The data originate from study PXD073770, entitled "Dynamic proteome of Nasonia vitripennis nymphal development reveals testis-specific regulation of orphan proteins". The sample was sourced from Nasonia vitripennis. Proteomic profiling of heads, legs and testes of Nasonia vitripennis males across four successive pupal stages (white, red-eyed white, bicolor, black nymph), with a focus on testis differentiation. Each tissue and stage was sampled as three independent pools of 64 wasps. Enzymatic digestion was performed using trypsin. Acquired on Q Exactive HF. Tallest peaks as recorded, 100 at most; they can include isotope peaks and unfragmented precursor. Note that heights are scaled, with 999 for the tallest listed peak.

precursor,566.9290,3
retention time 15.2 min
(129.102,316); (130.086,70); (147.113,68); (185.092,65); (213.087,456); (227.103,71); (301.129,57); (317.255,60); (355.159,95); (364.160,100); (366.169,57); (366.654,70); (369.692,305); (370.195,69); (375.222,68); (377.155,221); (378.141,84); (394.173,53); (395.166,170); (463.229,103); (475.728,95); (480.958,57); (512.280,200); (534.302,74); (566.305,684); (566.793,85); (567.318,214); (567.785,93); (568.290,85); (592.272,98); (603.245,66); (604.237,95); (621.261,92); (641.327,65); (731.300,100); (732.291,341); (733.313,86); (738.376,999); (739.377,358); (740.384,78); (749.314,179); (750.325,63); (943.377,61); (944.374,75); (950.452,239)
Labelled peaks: 129.10 is y1-H2O | 130.09 is y1-NH3 | 147.11 is y1 | 185.09 is internal PD-CO | 213.09 is internal PD | 227.10 is internal PE | 355.16 is internal PEQ | 364.16 is internal EHP | 366.65 is b6-NH3++ | 369.69 is y6++ | 370.20 is y6++ isotope | 375.22 is y3 | 377.16 is b3-H2O | 378.14 is b3-NH3 | 395.17 is b3 | 463.23 is internal PEHV | 475.73 is y8++ | 512.28 is y4 | 592.27 is internal PEHVE | 603.25 is b5-H2O | 604.24 is b5-NH3 | 621.26 is b5 | 641.33 is y5 | 731.30 is b6-H2O | 732.29 is b6-NH3 | 738.38 is y6 | 739.38 is y6 isotope | 740.38 is y6 2nd isotope | 749.31 is b6 | 943.38 is b8-H2O | 944.37 is b8-NH3 | 950.45 is y8
Ranking:
1. QEHPEQPDPEHVEK	0.99
Modified residues: none
Mass error: +0.4 ppm
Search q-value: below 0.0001
Taxon: Nasonia vitripennis
Observed mass: 1697.765 Da
Order taken from the database: Q1-H3, P4-E5, P7-D8, V12-E13